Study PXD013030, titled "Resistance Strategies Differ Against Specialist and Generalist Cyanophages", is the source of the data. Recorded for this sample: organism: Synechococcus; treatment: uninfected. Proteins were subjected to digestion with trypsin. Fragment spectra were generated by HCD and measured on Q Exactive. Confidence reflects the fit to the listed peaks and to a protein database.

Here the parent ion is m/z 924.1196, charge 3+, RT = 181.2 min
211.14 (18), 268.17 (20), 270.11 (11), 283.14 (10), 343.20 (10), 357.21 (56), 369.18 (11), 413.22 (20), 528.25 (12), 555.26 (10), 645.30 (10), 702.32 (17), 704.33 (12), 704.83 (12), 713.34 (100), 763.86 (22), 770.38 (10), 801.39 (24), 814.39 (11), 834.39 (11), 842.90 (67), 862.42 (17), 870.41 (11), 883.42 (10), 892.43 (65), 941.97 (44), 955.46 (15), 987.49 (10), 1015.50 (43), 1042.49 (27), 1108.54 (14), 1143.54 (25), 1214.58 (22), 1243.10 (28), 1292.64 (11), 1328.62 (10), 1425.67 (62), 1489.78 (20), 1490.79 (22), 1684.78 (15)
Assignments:
b(3)-H2O 268.17
internal-GPD 270.11
internal-PGQ 283.14
b(4) 343.20
internal-VVGT 357.21
internal-VGPD 369.18
y(3) 413.22
y(4) 528.25
internal-PDWFV 645.30
y(13)-H2O^2+ 704.33
y(13)-NH3^2+ 704.83
y(13)^2+ 713.34
y(14)^2+ 763.86
y(6) 770.38
y(15)^2+ 814.39
y(16)-NH3^2+ 834.39
y(16)^2+ 842.90
b(8)-H2O 870.41
y(17)-H2O^2+ 883.42
y(17)^2+ 892.43
y(18)^2+ 941.97
y(8) 955.46
b(9) 987.49
y(19)^2+ 1015.50
y(9) 1042.49
y(20)^2+ 1108.54
y(10) 1143.54
y(22)^2+ 1214.58
y(23)^2+ 1243.10
y(12) 1328.62
y(13) 1425.67
y(16) 1684.78
Proposed peptide: VSVGPDWFVVGTTPGQTSGQELDHTR (near certain)
Mods: none
Monoisotopic mass: 2769.3358 Da
Precursor mass error: +0.4 ppm
Matched intensity: 85%
Cleavages seen: 17 of 25
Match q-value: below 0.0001
Neutral mass: 2769.337 Da